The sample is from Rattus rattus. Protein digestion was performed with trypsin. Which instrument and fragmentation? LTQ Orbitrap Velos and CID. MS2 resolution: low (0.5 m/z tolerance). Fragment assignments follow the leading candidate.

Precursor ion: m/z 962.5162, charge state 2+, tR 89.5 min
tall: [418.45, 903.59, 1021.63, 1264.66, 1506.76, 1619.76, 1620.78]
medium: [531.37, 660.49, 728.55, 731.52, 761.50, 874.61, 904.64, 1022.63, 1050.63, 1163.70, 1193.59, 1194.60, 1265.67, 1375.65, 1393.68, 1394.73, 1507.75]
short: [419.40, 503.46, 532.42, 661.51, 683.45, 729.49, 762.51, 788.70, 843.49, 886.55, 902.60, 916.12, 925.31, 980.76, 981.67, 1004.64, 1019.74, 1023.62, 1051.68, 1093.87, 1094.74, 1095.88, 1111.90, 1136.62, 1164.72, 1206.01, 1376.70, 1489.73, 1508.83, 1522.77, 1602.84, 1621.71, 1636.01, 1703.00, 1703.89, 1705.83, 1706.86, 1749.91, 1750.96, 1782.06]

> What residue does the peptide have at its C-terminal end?
That is arginine (R).

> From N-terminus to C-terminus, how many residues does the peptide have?
The peptide has 14 residues.

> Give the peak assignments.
[(418.45, "b1"), (419.40, "b1 isotope"), (503.46, "a2"), (531.37, "b2"), (532.42, "b2 isotope"), (660.49, "b3"), (661.51, "b3 isotope"), (731.52, "b4"), (761.50, "y6"), (762.51, "y6 isotope"), (788.70, "b5"), (874.61, "y7"), (886.55, "b6-NH3"), (903.59, "b6"), (904.64, "b6 isotope"), (1004.64, "y8-NH3"), (1021.63, "y8"), (1022.63, "y8 isotope"), (1050.63, "b7"), (1051.68, "b7 isotope"), (1136.62, "y9"), (1163.70, "b8"), (1164.72, "b8 isotope"), (1193.59, "y10"), (1194.60, "y10 isotope"), (1264.66, "y11"), (1265.67, "y11 isotope"), (1375.65, "y12-H2O"), (1393.68, "y12"), (1394.73, "y12 isotope"), (1489.73, "y13-NH3"), (1506.76, "y13"), (1507.75, "y13 isotope"), (1522.77, "b11"), (1636.01, "b12"), (1749.91, "b13"), (1750.96, "b13 isotope")]

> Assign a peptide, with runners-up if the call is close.
[iTRAQ8plex]-LLEAGDFIC[Carbamidomethyl]QALNR (0.99)

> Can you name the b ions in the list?
b1, b2, b3, b4, b5, b6, b7, b8, b11, b12 and b13.